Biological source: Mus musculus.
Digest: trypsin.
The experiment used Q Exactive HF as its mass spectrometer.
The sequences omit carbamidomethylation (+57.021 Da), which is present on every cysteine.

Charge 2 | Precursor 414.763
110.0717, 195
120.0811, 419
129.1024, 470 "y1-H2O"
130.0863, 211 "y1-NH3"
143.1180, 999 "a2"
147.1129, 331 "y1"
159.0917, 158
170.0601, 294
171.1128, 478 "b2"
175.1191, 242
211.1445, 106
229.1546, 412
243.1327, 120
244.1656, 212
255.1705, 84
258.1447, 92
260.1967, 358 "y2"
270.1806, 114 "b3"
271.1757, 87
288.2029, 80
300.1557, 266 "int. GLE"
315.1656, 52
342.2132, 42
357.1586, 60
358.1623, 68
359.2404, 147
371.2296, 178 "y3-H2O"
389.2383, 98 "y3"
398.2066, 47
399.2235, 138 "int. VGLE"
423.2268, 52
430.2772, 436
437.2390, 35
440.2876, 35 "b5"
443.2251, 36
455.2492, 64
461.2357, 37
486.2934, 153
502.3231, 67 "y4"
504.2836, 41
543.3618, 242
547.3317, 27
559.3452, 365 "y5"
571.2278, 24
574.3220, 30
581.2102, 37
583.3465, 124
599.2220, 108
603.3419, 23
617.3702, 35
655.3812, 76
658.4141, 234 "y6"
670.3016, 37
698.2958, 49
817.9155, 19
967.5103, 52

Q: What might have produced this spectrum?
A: GLVGLELK (confidence 0.99)